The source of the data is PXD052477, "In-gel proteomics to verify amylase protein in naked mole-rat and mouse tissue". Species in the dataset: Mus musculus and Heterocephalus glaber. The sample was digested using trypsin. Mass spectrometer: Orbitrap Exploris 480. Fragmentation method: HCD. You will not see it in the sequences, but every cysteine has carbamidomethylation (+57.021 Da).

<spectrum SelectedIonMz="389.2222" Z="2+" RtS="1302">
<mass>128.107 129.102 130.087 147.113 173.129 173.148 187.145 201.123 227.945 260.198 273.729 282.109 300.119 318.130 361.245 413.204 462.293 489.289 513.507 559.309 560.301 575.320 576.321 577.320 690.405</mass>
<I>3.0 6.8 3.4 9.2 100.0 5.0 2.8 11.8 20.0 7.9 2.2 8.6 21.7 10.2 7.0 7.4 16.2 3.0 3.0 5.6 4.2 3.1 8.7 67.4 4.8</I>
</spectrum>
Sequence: SLDTTIK (near certain)
PTMs: none; Formula: C33H60N8O13; Calculated mass: 776.4280 Da; Precursor error: +2.4 ppm; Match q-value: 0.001; Neutral mass: 776.430 Da; Residues whose order the peaks leave open: none
Fragment matches:
mz,ion
129.102,y1-H2O
130.087,y1-NH3
147.113,y1
173.129,a2
201.123,b2
260.198,y2
300.119,internal DTT-H2O
318.130,internal DTT
361.245,y3
462.293,y4
559.309,y5-H2O
577.320,y5
690.405,y6